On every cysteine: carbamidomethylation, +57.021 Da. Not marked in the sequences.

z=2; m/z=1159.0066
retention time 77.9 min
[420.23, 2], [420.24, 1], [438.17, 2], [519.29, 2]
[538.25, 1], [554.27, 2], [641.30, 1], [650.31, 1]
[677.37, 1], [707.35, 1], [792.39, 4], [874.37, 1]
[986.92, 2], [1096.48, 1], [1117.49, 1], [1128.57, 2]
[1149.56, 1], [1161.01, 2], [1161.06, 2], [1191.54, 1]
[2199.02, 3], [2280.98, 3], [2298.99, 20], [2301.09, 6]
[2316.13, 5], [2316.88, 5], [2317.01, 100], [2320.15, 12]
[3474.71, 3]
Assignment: QWGTVCDDSFDTLDGTVLCK
Estimated confidence: 60%
Neutral mass: 2315.999 Da
Interpreted peaks: 2317.01: p, 792.39: y7, 519.29: y4, 554.27: b5-H2O, 420.23: y3, 677.37: y6

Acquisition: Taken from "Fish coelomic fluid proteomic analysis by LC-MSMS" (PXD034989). Protein cleavage by trypsin. Mass spectrometer: timsTOF Pro.